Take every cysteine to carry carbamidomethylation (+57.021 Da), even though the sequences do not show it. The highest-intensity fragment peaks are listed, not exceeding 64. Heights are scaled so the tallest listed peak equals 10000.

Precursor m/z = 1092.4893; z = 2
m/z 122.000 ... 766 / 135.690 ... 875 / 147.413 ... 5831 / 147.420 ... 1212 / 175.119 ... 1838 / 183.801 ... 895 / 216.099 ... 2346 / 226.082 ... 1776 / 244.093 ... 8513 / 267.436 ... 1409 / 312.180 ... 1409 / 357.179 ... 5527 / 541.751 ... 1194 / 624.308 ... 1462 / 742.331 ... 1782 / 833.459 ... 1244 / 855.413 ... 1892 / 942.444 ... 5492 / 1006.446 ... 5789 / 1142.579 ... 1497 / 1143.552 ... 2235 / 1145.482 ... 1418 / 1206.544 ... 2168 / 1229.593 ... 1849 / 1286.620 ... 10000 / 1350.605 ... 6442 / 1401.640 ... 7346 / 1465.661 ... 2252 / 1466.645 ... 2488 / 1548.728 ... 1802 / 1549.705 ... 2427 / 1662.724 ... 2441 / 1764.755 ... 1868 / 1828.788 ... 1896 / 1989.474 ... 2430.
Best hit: NELTNFDGSSISLM[Oxidation]EMSHR, fair; or NELTNFDGSSISLMEM[Oxidation]SHR, speculative
These differ only in where the modification sits.
Protein: Phosphoserine aminotransferase (LOC113500574, A0A7E5W997); Location: 24-42; Organism: Trichoplusia ni; Neutral mass: 2182.964 Da
Peak assignments, taking the likeliest candidate: 175.119: y1, 216.099: a2, 226.082: b2-H2O, 244.093: b2, 312.180: y2, 357.179: b3, 742.331: y6-CH4SO, 855.413: y7-CH4SO, 942.444: y8-CH4SO, 1006.446: y8, 1206.544: y10, 1229.593: y11-CH4SO, 1286.620: y12-CH4SO, 1350.605: y12, 1401.640: y13-CH4SO, 1465.661: y13

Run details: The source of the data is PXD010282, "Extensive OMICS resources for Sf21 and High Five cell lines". Species in the dataset: Spodoptera frugiperda and Trichoplusia ni. Sample details: strain: High Five; material: cells; extract: tryptic peptides, high pH reversed-phase prefractionated; method: MaxQuant Andromeda peak list, HCD FTMS. Proteolytic enzyme: trypsin. Charge deconvolution was applied to those fragments whose charge was readable.